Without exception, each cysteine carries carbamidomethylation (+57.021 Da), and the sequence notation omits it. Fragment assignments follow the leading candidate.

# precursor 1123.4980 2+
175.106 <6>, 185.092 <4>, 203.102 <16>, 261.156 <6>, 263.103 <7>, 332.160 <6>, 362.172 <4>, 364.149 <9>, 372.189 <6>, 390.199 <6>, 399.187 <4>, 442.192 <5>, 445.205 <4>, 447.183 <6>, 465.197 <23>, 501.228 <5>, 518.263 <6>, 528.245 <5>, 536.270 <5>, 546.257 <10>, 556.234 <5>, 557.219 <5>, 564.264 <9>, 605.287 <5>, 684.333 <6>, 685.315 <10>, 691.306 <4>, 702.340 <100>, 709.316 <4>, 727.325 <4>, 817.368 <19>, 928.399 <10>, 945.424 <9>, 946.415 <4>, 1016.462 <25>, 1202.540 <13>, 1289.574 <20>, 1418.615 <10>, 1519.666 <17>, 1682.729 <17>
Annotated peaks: {"a2": 175.106, "b2-H2O": 185.092, "b2": 203.102, "y2": 261.156, "internal FD": 263.103, "b3-H2O": 332.160, "internal FDV": 362.172, "internal TFD": 364.149, "y3-H2O": 372.189, "y3": 390.199, "internal PSQE": 442.192, "b4-H2O": 447.183, "b4": 465.197, "y4-NH3": 501.228, "a5": 536.270, "b5-H2O": 546.257, "internal PSQEN": 556.234, "b5": 564.264, "y5": 605.287, "y6-H2O": 684.333, "y6-NH3": 685.315, "y6": 702.340, "b6-H2O": 709.316, "b6": 727.325, "y7": 817.368, "y8-NH3": 928.399, "y8": 945.424, "y9": 1016.462, "y10": 1202.540, "y11": 1289.574, "y12": 1418.615, "y13": 1519.666, "y14": 1682.729}
Candidates:
1. TTFDVYTESWAQDPSQENK	near certain, 99%
Mods: none | Chemical formula: C98H140N24O37 | Matched intensity: 93% | Cleavages seen: 14 of 18 | Order not shown by the fragments: F3-D4, S15-Q16, N18-K19

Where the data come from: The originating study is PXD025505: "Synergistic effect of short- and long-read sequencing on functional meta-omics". Experimental condition: organism: human gut metagenome; material: feces; clinical group: healthy; extract: protein fraction from sequential DNA/RNA/protein extraction, in-gel tryptic digest. Proteins were digested with trypsin. Spectrometer: Q Exactive HF.